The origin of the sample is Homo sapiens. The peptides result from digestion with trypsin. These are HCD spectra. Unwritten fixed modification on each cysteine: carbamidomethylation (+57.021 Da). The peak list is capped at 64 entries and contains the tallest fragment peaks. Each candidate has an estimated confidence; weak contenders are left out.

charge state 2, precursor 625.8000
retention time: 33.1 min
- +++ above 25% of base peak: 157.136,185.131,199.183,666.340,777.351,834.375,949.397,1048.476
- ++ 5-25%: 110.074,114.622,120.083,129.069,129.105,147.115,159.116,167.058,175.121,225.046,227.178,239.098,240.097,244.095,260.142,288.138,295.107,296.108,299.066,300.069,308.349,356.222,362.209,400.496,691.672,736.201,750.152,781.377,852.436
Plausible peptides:
1) AMVN(deam)GDTCIIR, probability 0.60
Measured neutral mass: 1249.585 Da
Explained peaks: 175.121 y_1